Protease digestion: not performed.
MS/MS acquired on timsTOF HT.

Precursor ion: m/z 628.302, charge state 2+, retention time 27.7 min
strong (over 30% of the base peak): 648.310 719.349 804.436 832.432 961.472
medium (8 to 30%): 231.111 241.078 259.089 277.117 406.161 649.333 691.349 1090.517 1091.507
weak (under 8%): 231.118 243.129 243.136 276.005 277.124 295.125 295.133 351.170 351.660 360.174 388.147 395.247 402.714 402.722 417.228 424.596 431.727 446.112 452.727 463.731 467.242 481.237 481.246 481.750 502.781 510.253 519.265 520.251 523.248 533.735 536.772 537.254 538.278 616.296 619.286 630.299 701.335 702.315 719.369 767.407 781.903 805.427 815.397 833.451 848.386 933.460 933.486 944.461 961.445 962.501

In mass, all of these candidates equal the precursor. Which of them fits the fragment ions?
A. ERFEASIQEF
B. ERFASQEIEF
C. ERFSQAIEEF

Selected: C, ERFSQAIEEF. Matched ions (b and y): 4 for A, 8 for B and 10 for C.

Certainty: firm, 99%
Peak assignments: 295.125 -> y2, 537.254 -> y4, 520.251 -> b4, 648.310 -> b5, 719.349 -> b6, 360.174 -> b6 2+, 832.432 -> b7, 961.472 -> b8, 481.237 -> b8 2+, 1090.517 -> b9, 277.117 -> y2-H2O, 406.161 -> y3-H2O, 630.299 -> b5-H2O, 701.335 -> b6-H2O, 702.315 -> b6-NH3, 351.170 -> b6-H2O 2+, 351.660 -> b6-NH3 2+, 815.397 -> b7-NH3, 691.349 -> a6, 804.436 -> a7, 619.286 -> parent-H2O 2+, 243.136 -> internal-IE, 519.265 -> internal-RFSQ